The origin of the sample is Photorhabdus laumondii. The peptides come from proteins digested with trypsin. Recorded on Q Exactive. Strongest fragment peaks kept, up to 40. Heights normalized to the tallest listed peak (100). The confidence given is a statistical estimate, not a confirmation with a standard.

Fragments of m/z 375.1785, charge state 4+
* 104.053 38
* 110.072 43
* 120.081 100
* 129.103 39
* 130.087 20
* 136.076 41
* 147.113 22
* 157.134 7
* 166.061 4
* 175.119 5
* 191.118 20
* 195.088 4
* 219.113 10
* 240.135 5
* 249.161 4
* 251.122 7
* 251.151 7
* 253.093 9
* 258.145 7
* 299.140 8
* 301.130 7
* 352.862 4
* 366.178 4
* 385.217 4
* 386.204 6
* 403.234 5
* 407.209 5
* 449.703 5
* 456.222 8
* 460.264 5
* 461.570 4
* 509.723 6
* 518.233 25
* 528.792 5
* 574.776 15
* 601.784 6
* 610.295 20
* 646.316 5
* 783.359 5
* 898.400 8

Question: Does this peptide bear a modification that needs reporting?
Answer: No modification to report.

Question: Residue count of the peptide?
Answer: The peptide is 12 residues long.

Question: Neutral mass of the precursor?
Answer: 1496.685 Da, the result of (m/z minus 1.00728) times 4.

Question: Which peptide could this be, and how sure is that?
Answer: MFALHDHNEQQK [99%]

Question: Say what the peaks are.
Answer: y1 147.113, y3 403.234, y5 646.316, y7 898.400, y7(2+) 449.703, y8(2+) 518.233, y9(2+) 574.776, y10(2+) 610.295, y11(3+) 456.222, y1-H2O 129.103, y1-NH3 130.087, y2-NH3 258.145, y3-H2O 385.217, y3-NH3 386.204, y8-NH3(2+) 509.723, y10-NH3(2+) 601.784, a2 251.122, int(FA-CO) 191.118, int(FA) 219.113, int(LH) 251.151, int(HD) 253.093, int(LHD) 366.178, imm M 104.053, imm H 110.072, imm F 120.081

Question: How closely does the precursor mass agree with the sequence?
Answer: Error +1.2 ppm vs. calculated m/z 375.1780.

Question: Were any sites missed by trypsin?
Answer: Missed cleavages: none.